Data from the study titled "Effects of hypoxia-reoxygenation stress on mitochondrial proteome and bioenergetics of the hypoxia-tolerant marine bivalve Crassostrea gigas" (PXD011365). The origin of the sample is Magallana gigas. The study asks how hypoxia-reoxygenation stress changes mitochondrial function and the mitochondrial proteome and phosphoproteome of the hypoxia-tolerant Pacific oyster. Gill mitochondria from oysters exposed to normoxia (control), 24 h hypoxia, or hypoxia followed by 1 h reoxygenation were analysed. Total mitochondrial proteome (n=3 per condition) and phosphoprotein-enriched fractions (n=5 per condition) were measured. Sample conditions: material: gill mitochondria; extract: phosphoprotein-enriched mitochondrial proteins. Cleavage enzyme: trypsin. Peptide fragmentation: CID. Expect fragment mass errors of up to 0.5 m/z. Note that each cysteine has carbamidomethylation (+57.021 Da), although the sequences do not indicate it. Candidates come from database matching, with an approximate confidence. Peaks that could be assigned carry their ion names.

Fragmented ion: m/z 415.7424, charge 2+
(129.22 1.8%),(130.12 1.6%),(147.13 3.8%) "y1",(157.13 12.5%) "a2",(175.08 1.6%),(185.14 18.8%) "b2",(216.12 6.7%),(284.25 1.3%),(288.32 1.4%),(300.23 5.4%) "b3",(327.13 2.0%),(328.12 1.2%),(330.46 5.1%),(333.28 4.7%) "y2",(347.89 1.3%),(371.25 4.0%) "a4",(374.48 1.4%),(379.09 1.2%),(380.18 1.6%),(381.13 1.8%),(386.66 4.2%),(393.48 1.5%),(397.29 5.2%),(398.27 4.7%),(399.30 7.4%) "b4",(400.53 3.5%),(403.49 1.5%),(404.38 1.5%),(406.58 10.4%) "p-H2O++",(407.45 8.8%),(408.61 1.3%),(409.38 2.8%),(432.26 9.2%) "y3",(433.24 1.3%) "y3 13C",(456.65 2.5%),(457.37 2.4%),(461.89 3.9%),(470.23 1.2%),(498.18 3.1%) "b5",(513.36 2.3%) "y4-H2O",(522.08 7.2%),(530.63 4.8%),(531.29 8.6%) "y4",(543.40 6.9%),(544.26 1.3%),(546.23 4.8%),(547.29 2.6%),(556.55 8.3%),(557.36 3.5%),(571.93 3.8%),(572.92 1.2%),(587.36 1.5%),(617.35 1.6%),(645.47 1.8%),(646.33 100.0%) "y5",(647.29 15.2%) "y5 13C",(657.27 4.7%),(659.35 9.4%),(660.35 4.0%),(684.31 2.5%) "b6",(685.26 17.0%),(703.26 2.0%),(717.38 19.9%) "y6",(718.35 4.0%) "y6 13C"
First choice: LADVVWK 99%
Formula: C40H63N9O10
Mass error: +0.6 ppm
Matched intensity: 59%
Backbone bonds with an ion: 6 of 6
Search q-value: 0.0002
Stretches of unproven order: none